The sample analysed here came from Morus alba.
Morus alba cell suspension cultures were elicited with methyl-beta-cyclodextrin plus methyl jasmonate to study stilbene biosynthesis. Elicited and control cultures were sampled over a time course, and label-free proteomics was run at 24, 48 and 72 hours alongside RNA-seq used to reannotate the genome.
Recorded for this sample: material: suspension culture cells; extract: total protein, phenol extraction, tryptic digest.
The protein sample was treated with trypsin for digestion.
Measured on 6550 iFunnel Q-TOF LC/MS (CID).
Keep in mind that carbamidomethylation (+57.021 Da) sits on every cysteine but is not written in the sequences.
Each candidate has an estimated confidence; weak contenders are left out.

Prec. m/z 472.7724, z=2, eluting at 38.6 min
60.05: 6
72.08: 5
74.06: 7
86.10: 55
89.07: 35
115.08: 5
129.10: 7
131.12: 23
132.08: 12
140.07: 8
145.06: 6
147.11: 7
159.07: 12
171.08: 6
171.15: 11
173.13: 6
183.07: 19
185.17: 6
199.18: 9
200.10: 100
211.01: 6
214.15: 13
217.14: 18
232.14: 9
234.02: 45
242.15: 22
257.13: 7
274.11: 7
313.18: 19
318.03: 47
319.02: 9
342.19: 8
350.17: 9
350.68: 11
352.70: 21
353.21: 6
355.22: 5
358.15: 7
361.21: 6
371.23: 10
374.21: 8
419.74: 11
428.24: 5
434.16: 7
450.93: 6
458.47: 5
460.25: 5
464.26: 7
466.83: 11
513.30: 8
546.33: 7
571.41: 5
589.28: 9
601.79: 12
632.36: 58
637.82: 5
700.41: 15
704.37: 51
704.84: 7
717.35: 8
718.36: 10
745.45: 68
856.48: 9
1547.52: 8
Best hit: AQISALVDK (prob. 95%)
PTMs: none; Monoisotopic mass: 943.5338 Da; Precursor mass error: -3.8 ppm; Share of listed intensity explained: 37%; Bond coverage: 4 of 8; Neutral mass: 943.530 Da; Order not shown by the fragments: A1-Q2, S4-L6, V7-D8
Ion assignments:
- b2, 200.10
- y7, 745.45
- y6, 632.36
- imm(L/I), 86.10
- b2-NH3, 183.07
- b3, 313.18
- SALV internal, 371.23
- y8-NH3, 856.48
- y1, 147.11
- prec-NH3^2, 464.26
- y3, 361.21
- imm(V), 72.08